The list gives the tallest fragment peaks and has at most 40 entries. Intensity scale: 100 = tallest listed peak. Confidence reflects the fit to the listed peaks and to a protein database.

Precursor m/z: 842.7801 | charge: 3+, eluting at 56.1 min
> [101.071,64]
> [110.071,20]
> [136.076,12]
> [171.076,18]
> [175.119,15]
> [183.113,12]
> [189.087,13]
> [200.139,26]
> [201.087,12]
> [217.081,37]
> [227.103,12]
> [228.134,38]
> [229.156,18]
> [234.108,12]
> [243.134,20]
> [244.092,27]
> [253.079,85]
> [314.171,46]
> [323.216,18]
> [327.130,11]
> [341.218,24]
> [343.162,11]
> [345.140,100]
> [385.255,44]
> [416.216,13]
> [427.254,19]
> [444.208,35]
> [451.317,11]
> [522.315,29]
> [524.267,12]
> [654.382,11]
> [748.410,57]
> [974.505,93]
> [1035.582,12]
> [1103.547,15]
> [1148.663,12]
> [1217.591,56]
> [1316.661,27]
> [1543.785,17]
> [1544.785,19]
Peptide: TDQVIEALINLVNEPEPEHPLR
ID confidence: near certain, 99%
Modified residues: none
Calculated monoisotopic mass: 2525.3126 Da
Precursor mass error: +2.3 ppm
Share of listed intensity explained: 79%
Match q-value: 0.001
Residues the ladder does not order: T1-D2, I5-I9, N10-L11, P15-E16, P17-E18, P20-L21
Matched peaks: immonium Q 101.071, immonium H 110.071, y1 175.119, a2 189.087, internal QV-CO 200.139, internal EA 201.087, b2 217.081, internal EP 227.103, internal QV 228.134, internal IE 243.134, internal DQ 244.092, internal IEA 314.171, b3-H2O 327.130, internal QVI 341.218, internal DQV 343.162, b3 345.140, y3 385.255, a4 416.216, internal IEAL 427.254, b4 444.208, y4 522.315, y6 748.410, y8 974.505, y9 1103.547, y10 1217.591, y11 1316.661, y13 1543.785, y13 isotope 1544.785

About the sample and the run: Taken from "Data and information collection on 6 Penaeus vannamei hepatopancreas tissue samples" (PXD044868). The material is from Penaeus vannamei. Experimental condition: material: hepatopancreas; treatment: white spot syndrome virus infection; time: 12 h post infection. Protease for the digest: trypsin. The measurements were made on Q Exactive HF.